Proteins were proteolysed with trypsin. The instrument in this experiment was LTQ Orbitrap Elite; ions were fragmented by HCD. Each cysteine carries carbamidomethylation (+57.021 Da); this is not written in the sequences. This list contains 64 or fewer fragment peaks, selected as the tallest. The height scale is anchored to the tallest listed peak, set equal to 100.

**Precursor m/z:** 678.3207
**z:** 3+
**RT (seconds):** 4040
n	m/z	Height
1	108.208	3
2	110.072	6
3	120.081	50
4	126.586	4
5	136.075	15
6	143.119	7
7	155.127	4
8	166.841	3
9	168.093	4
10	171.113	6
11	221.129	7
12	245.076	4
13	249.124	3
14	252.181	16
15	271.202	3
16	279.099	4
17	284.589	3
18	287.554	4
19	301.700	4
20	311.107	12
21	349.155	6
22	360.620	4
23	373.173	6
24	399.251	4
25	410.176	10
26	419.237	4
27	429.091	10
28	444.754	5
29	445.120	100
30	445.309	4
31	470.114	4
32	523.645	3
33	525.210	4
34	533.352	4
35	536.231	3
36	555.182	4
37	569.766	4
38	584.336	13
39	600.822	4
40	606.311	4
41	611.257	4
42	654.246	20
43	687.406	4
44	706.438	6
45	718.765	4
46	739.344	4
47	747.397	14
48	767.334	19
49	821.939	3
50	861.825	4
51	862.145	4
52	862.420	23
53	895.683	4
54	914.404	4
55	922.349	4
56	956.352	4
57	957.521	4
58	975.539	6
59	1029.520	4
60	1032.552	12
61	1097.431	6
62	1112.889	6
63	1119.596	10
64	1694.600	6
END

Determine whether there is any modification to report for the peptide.
Yes - oxidation on M1 and a heavy SILAC label on K17.

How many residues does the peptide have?
The peptide is 17 residues long.

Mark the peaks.
120.081 = imm F, 136.075 = imm Y, 155.127 = y1, 252.181 = y2, 311.107 = b2, 349.155 = internal YAN, 373.173 = internal SGLD, 399.251 = y3, 410.176 = b3, 525.210 = b4, 584.336 = y5, 654.246 = b5, 747.397 = y6, 767.334 = b6, 862.420 = y7, 914.404 = b7

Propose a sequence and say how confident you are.
M[Oxidation]YVDEIFSGLDYANFPK[Label:13C(6)15N(2)]
Match confidence: 99%
Could also be: none